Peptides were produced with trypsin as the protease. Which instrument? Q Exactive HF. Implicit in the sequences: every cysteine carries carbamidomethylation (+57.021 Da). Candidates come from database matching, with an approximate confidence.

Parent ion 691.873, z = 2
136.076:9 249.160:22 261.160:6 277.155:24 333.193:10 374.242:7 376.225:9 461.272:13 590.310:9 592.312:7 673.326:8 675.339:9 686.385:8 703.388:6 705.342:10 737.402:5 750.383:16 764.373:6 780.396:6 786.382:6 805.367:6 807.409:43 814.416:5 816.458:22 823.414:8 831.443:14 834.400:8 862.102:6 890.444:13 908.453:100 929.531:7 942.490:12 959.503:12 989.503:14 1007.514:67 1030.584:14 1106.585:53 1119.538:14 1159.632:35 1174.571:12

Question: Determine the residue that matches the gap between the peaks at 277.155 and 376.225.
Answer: Here the gap is 99.070, a match for valine (V) with its residue mass of 99.068.

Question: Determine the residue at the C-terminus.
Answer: The residue is lysine (K).

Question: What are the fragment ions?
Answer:
- 374.242: y4
- 461.272: y5
- 592.312: y6
- 750.383: y8
- 807.409: y9
- 908.453: y10
- 1007.514: y11
- 1106.585: y12
- 277.155: b2
- 376.225: b3
- 675.339: y7-H2O
- 890.444: y10-H2O
- 989.503: y11-H2O
- 249.160: a2
- 136.076: immonium Y

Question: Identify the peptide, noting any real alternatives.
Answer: YIVVTGGTMSGLGK
Assignment confidence: 99%
Other candidates: n/a

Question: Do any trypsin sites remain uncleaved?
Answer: Zero missed sites.

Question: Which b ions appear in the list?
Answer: b2 and b3.

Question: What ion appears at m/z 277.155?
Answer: The peak at m/z 277.155 is assigned to b2, which represents the first 2 residues (YI), charge 1+.